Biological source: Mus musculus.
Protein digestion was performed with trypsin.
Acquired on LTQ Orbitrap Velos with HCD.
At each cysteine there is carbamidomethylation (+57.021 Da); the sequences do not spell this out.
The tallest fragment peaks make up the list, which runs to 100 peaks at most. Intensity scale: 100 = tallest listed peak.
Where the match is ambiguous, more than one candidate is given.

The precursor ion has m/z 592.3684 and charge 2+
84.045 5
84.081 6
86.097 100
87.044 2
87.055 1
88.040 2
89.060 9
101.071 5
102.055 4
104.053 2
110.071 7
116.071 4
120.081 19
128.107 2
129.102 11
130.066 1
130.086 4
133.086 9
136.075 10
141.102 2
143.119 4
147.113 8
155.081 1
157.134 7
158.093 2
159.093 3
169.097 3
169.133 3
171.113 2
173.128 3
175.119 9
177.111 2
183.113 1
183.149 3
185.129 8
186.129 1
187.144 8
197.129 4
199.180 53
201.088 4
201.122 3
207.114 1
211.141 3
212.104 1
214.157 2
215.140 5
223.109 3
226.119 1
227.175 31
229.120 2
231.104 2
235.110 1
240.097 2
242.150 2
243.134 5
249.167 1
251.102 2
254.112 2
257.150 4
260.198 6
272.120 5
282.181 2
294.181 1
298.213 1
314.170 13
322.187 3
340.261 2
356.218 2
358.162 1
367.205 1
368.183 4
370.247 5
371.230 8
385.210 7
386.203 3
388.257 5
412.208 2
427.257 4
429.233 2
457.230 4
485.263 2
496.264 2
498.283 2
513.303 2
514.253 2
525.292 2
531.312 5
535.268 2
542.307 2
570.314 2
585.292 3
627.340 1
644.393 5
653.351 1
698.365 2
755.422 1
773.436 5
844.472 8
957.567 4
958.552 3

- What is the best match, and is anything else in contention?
  ILLAELE(me)QLK (prob. 0.90)

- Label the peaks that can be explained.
  84.045 = immonium E-H2O, 84.081 = immonium K-NH3, 86.097 = immonium L/I, 101.071 = immonium Q, 102.055 = immonium E, 129.102 = y1-H2O, 130.086 = y1-NH3, 147.113 = y1, 157.134 = int LA-CO, 185.129 = int LA, 199.180 = a2, 201.088 = int AE, 215.140 = int EL-CO, 227.175 = b2, 242.150 = int QL, 243.134 = int EL, 257.150 = int LE(me), 260.198 = y2, 298.213 = int LLA, 314.170 = int LAE, 340.261 = b3, 370.247 = y3-H2O, 371.230 = y3-NH3, 385.210 = int LE(me)Q, 388.257 = y3, 427.257 = int LLAE, 457.230 = int AELE(me), 513.303 = y4-H2O, 514.253 = int ELE(me)Q, 531.312 = y4, 644.393 = y5, 755.422 = y6-H2O, 773.436 = y6, 844.472 = y7, 957.567 = y8

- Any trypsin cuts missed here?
  Missed sites: 0.

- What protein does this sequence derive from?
  Vimentin (Vim, P20152), residues 130 to 139.

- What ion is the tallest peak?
  The ion observed at m/z 86.097 is immonium L/I. It represents the immonium ion of leucine or isoleucine.

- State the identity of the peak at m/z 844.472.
  The signal at m/z 844.472 corresponds to y7, namely the last 7 residues (AELEQLK), charge 1+.